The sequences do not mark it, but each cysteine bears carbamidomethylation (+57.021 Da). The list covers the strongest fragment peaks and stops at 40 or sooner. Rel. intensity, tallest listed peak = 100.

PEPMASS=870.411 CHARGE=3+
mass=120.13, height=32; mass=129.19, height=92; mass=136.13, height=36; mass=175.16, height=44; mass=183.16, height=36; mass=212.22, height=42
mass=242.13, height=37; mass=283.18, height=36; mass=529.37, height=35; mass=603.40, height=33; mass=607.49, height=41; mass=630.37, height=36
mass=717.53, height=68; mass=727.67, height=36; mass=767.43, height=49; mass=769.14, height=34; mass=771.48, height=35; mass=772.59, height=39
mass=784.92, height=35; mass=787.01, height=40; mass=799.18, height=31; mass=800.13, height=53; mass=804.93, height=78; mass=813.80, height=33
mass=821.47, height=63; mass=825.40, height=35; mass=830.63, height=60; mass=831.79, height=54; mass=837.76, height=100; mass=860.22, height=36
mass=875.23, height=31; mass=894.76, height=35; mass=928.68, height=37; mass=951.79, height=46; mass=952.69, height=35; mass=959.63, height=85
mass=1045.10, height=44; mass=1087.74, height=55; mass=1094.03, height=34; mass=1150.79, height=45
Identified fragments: precursor-H3PO4^3 at 837.76, y8 at 959.63, y6 at 717.53, y7 at 830.63, y9 at 1087.74, y1 at 175.16, a2 at 183.16, y5 at 630.37, y4 at 529.37
Matches:
1. IPNANVS[Phospho]GSHQGS[Phospho]IQELSTIQIR	40%
2. IPNANVSGS[Phospho]HQGS[Phospho]IQELSTIQIR	30%
3. IPNANVS[Phospho]GS[Phospho]HQGSIQELSTIQIR	25%
Localization is not certain.
Protein: A-type voltage-gated potassium channel KCND2 (KCND2, Q9NZV8) | Observed mass: 2608.211 Da

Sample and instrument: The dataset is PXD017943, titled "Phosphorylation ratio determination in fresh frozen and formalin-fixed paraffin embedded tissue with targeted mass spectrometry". The sample comes from Homo sapiens. Instrument: Orbitrap Fusion Lumos. Fragment tolerance: 0.5 m/z.